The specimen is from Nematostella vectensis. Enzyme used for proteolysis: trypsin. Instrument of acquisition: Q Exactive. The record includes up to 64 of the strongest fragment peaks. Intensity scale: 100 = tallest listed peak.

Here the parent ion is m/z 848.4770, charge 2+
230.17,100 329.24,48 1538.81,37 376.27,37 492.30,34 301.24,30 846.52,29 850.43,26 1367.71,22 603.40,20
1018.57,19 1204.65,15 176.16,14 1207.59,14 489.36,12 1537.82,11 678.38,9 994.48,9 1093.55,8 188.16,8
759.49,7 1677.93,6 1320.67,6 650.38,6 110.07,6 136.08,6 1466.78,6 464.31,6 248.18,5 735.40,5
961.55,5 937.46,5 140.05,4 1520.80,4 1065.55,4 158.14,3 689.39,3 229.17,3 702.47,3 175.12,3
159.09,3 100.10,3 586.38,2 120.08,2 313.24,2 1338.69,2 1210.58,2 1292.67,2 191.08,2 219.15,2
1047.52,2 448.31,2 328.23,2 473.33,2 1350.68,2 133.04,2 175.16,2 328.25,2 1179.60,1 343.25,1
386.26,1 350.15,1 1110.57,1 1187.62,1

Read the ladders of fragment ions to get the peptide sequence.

Precursor neutral mass is 1694.939 Da (m/z 848.4770, charge state 2+).

y series, C-terminal residue first, counted from water plus a proton (19.018):
y1 376.27: +357.25 = K(+229.16)
y2 489.36: +113.09 = L/I
y3 603.40: +114.04 = N
y4 702.47: +99.07 = V
y5 759.49: +57.02 = G
y6 846.52: +87.03 = S
y7 961.55: +115.03 = D
y8 1018.57: +57.02 = G
y9 1204.65: +186.08 = W
y10 1367.71: +163.06 = Y
MH+ exceeds the last y ion by 328.24, corresponding to V with the terminal +229.16

b series, reading in from the N-terminus, initial value a proton (1.007):
b1 329.24: +328.23 = V with the terminal +229.16
b2 492.30: +163.06 = Y
b3 678.38: +186.08 = W
b4 735.40: +57.02 = G
b5 850.43: +115.03 = D
b6 937.46: +87.03 = S
b7 994.48: +57.02 = G
b8 1093.55: +99.07 = V
b9 1207.59: +114.04 = N
b10 1320.67: +113.08 = L/I
Remainder from the last b ion to MH+ minus water: 357.27 = K(+229.16)

So the match is [TMT6plex]-VYWGDSGVNIK[TMT6plex], and its mass works out to 1694.940 Da. Note that the steps do not separate L from I.

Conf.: confident
Marked peaks: Y immonium = 136.08, W immonium = 159.09, cleaved tag = 230.17, a1 = 301.24, b1 = 329.24, internal YW = 350.15, y1 = 376.27, a2 = 464.31, y2 = 489.36, b2 = 492.30, y3-NH3 = 586.38, y3 = 603.40, a3 = 650.38, b3 = 678.38, y4 = 702.47, b4 = 735.40, y5 = 759.49, y6 = 846.52, b5 = 850.43, b6 = 937.46, y7 = 961.55, b7 = 994.48, y8 = 1018.57, a8 = 1065.55, b8 = 1093.55, a9 = 1179.60, y9-NH3 = 1187.62, y9 = 1204.65, b9 = 1207.59, a10 = 1292.67, b10 = 1320.67, y10-NH3 = 1350.68, y10 = 1367.71